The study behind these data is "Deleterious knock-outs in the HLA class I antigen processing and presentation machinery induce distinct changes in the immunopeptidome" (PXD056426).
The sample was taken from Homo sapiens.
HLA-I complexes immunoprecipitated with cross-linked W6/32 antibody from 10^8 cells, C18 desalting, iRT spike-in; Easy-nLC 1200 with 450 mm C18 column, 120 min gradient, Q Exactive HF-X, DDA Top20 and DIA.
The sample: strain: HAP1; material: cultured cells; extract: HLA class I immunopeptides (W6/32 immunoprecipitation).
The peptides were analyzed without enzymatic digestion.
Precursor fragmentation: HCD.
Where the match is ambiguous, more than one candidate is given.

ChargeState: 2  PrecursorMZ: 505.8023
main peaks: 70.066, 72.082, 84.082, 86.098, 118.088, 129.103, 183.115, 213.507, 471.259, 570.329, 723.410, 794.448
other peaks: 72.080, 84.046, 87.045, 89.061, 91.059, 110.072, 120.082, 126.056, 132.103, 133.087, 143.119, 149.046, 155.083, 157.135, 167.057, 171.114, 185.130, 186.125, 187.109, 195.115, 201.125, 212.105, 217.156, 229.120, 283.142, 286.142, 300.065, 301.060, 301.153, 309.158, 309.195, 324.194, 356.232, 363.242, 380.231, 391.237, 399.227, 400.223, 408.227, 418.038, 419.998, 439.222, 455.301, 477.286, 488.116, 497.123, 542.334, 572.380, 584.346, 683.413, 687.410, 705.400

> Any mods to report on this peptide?
Yes. Modification(s): cyclisation to pyroglutamate on the N-terminus.

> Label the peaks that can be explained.
* 118.09 = y1
* 217.16 = y2
* 572.38 = y6
* 687.41 = y7
* 324.19 = b3
* 439.22 = b4
* 723.41 = b7
* 794.45 = b8
* 705.40 = b7-18
* 84.05 = a1
* 183.12 = a2
* 286.14 = internal LDG
* 301.15 = internal DGK
* 356.23 = internal GKVA
* 400.22 = internal DGKV
* 72.08 = imm(V)
* 84.08 = imm(K-17)
* 86.10 = imm(L/I)

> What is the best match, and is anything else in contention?
[-17.0265]-QVLDGKVAVV
Confidence: near certain

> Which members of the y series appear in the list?
y1, y2, y6 and y7.

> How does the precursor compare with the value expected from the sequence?
The calculated m/z is 505.7977, so the error is +9.1 ppm.

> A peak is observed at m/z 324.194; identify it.
The peak at m/z 324.194 comes from b3, that is, the first 3 residues (QVL), charge 1+.